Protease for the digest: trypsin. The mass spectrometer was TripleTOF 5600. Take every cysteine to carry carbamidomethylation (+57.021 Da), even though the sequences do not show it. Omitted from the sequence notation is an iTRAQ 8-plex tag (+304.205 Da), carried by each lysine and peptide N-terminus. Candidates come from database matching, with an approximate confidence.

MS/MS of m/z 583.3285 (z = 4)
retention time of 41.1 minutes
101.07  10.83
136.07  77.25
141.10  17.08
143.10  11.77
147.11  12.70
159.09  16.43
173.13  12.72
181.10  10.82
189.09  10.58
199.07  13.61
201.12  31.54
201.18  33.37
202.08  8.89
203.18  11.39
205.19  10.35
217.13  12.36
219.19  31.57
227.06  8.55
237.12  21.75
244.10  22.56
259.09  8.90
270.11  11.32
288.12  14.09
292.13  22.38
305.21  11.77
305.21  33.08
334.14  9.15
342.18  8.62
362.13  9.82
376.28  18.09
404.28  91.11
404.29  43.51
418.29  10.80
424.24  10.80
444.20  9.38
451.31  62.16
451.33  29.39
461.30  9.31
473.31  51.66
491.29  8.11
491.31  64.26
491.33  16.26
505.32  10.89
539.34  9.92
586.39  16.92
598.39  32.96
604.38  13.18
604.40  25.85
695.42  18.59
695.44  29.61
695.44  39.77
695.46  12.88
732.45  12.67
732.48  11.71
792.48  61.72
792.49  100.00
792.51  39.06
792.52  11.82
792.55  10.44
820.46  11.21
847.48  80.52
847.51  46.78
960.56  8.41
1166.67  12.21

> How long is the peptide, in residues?
Its length is 15 residues.

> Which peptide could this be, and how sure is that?
1) VSLQDLADTYQPPFK, almost certain

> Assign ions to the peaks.
y(1) = 451.31, y(2) = 598.39, y(3) = 695.44, y(4) = 792.49, b(1) = 404.28, b(2) = 491.31, b(3) = 604.40, b(4) = 732.45, b(5) = 847.48, b(6) = 960.56, y(7)-H2O = 1166.67, b(2)-H2O = 473.31, b(3)-H2O = 586.39, a(1) = 376.28, ADT internal = 288.12, PPF internal = 342.18

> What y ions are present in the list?
y1, y2, y3 and y4.

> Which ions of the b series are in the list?
b1, b2, b3, b4, b5 and b6.

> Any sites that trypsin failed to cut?
None were missed.

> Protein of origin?
Fibronectin type III-like domain-containing protein (Ahy_A07g033557, A0A445C9U1), residues 239 to 253 (other genes whose proteins hold it: 1).